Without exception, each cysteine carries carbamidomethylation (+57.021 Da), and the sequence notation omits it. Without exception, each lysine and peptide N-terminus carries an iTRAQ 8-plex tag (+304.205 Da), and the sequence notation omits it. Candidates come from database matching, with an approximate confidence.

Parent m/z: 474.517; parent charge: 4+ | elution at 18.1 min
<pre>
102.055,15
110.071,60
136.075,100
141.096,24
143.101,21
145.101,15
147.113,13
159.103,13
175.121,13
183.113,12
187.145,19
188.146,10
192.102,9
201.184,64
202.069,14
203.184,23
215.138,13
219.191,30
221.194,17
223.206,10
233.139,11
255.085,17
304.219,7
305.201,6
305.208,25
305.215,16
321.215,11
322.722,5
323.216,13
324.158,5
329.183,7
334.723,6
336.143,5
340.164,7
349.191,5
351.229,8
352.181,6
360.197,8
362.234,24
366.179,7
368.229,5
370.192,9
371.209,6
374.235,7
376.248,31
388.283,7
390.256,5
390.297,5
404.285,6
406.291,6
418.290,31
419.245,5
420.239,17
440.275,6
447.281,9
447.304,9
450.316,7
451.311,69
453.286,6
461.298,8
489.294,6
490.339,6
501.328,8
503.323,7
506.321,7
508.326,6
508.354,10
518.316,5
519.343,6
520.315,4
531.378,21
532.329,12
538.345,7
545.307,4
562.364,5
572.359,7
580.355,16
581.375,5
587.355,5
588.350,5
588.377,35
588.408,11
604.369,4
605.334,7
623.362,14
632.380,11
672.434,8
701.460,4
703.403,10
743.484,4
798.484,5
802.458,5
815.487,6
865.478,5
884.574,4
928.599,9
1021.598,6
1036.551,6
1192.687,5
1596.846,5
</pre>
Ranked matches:
1) AAANAVGEVDLEK	good, 90%
Mods: only the fixed ones
Monoisotopic mass: 1894.0621 Da
Intensity explained: 17%
Bonds covered: 8 of 12
Peak assignments:
- y(1), 451.31
- y(2), 580.36
- y(6), 1036.55
- y(8), 1192.69
- b(1), 376.25
- b(2), 447.28
- b(3), 518.32
- b(5), 703.40
- b(6), 802.46
- y(9)-H2O++, 623.36
- Imm-E, 102.06
- intact tag, 305.21

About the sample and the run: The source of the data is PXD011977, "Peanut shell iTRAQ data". Source species: Arachis hypogaea. Sample details: run type: fraction series; material: shell; extract: high-pH reversed-phase peptide fraction; itraq channels: mixed treatment conditions. Peptides were produced with trypsin as the protease. The experiment used TripleTOF 5600 as its mass spectrometer.